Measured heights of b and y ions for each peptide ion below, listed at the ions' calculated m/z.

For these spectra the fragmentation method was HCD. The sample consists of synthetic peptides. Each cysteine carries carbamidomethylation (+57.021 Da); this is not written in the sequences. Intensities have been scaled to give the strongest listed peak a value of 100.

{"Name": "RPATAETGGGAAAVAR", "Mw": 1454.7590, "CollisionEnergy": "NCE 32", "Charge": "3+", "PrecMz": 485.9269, "masses": [487.299, 416.262, 626.326, 729.400, 672.379, 497.283, 898.438, 345.224, 615.357, 558.336, 727.373, 175.119, 784.395, 246.156, 449.723, 421.212, 426.246, 830.448, 969.475, 841.416, 364.190, 313.666, 392.701, 244.153, 325.198, 485.241, 480.249, 254.161, 279.672, 415.728, 249.145, 520.760, 308.182, 1040.512, 336.693, 959.490, 173.116, 208.634], "heights": [100, 78, 62, 46, 43, 37, 35, 33, 31, 22, 16, 14, 14, 13, 13, 12, 12, 12, 9, 9, 7, 5, 5, 4, 4, 4, 3, 3, 2, 2, 1, 1, 1, 1, 1, 1, 1, 1], "label": ["y5", "y4", "b6", "y9", "y8", "b5", "b10", "y3", "y7", "y6", "b7", "y1", "b8", "y2", "b10(2+)", "b9(2+)", "b4", "y10", "b11", "b9", "b7(2+)", "b6(2+)", "b8(2+)", "y5(2+)", "b3", "b11(2+)", "y11(2+)", "b2", "y6(2+)", "y10(2+)", "b5(2+)", "b12(2+)", "y7(2+)", "b12", "y8(2+)", "y11", "y3(2+)", "y4(2+)"]}

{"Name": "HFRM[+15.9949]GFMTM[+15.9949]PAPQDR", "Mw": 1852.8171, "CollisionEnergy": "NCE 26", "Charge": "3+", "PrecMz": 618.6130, "masses": [683.347, 586.246, 515.257, 512.728, 342.177, 670.291, 175.119, 830.383, 462.204, 785.352, 858.886, 923.401, 415.695], "heights": [100, 55, 29, 19, 16, 14, 7, 6, 6, 5, 5, 5, 4], "label": ["y6", "b9(2+)", "y4", "b8(2+)", "y6(2+)", "b11(2+)", "y1", "y7", "b7(2+)", "y13(2+)", "y14(2+)", "b7", "y7(2+)"]}

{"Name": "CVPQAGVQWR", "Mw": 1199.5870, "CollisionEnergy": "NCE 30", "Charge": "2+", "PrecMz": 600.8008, "masses": [941.495, 471.251, 716.384, 260.106, 645.347, 844.442, 489.257, 175.119, 361.198, 422.725, 588.325, 520.785, 556.255], "heights": [100, 83, 28, 15, 13, 10, 3, 3, 2, 2, 1, 1, 1], "label": ["y8", "y8(2+)", "y6", "b2", "y5", "y7", "y3", "y1", "y2", "y7(2+)", "y4", "y9(2+)", "b5"]}

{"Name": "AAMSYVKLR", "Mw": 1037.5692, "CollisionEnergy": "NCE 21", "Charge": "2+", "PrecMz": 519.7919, "masses": [448.755, 765.462, 515.366, 484.273, 896.502, 678.430, 383.235, 416.298, 143.081, 361.154, 274.122, 175.119, 288.203, 864.465, 524.217, 623.286], "heights": [100, 58, 34, 33, 31, 29, 27, 19, 13, 11, 11, 10, 10, 7, 7, 6], "label": ["y7(2+)", "y6", "y4", "y8(2+)", "y7", "y5", "y6(2+)", "y3", "b2", "b4", "b3", "y1", "y2", "b8", "b5", "b6"]}

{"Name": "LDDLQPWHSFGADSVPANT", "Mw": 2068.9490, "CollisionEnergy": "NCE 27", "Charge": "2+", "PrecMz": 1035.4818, "masses": [402.198, 1668.765, 234.108, 1569.697, 344.145, 1005.479, 1485.676, 1482.665, 585.288, 1367.638, 1239.579, 1092.511, 457.229, 785.352, 305.146, 501.267, 1296.601, 741.836, 1836.855, 229.118, 868.420, 834.886, 883.413, 684.323, 682.341, 975.953, 1202.544, 831.384], "heights": [100, 32, 14, 6, 6, 5, 5, 5, 4, 4, 4, 3, 3, 3, 3, 2, 1, 1, 1, 1, 1, 1, 1, 1, 1, 1, 1, 1], "label": ["y4", "b15", "y2", "b14", "b3", "b8", "y14", "b13", "b5", "b12", "b10", "b9", "b4", "b14(2+)", "y3", "y5", "b11", "b13(2+)", "b17", "b2", "b7", "b15(2+)", "b16(2+)", "b12(2+)", "b6", "b18(2+)", "y12", "y9"]}

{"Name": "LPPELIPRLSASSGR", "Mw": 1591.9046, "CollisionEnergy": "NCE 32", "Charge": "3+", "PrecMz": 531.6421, "masses": [691.891, 578.844, 643.365, 211.144, 740.418, 522.301, 465.759, 175.119, 677.358, 550.324, 930.512], "heights": [100, 9, 7, 6, 5, 3, 2, 2, 1, 1, 1], "label": ["y13(2+)", "y11(2+)", "y12(2+)", "b2", "y14(2+)", "y10(2+)", "y9(2+)", "y1", "y7", "b5", "y9"]}

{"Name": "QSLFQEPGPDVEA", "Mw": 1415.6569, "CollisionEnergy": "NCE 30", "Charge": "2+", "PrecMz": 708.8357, "masses": [684.320, 733.352, 1099.505, 329.182, 604.309, 476.250, 219.098, 887.426, 530.246, 813.362, 1198.574, 216.098, 318.166, 830.404, 941.421], "heights": [100, 40, 19, 18, 15, 15, 13, 12, 11, 11, 11, 10, 4, 1, 1], "label": ["y7", "b6", "b10", "b3", "b5", "b4", "y2", "b8", "y5", "y8", "b11", "b2", "y3", "b7", "y9"]}

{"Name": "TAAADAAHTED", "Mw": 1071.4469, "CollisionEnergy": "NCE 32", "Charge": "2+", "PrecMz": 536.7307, "masses": [173.092, 900.369, 244.129, 758.295, 829.332, 501.194, 643.268, 572.231, 971.406, 134.045], "heights": [100, 72, 41, 39, 33, 28, 20, 11, 11, 7], "label": ["b2", "y9", "b3", "y7", "y8", "y4", "y6", "y5", "y10", "y1"]}

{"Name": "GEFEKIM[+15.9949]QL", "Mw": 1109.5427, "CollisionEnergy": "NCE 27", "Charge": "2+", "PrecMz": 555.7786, "masses": [187.071, 924.486, 777.417, 462.747, 648.375, 851.397, 260.160, 407.196, 704.361, 334.140, 979.455, 132.102, 463.182, 520.280, 591.277, 490.231, 426.202], "heights": [100, 82, 52, 48, 46, 44, 28, 25, 23, 20, 19, 17, 12, 11, 7, 7, 6], "label": ["b2", "y7", "y6", "y7(2+)", "y5", "b7", "y2", "y3", "b6", "b3", "b8", "y1", "b4", "y4", "b5", "b8(2+)", "b7(2+)"]}

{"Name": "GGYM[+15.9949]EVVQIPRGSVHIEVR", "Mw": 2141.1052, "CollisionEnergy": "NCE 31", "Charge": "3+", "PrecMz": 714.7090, "masses": [859.489, 745.434, 794.968, 695.899, 575.328, 933.007, 278.114, 631.870, 175.119, 274.187, 425.149, 653.260, 993.471, 653.373, 652.327, 115.050], "heights": [100, 99, 69, 41, 34, 28, 21, 19, 17, 16, 7, 5, 3, 3, 2, 2], "label": ["y15(2+)", "y13(2+)", "y14(2+)", "y12(2+)", "y10(2+)", "y16(2+)", "b3", "y11(2+)", "y1", "y2", "b4", "b6", "b9", "y5", "b12(2+)", "b2"]}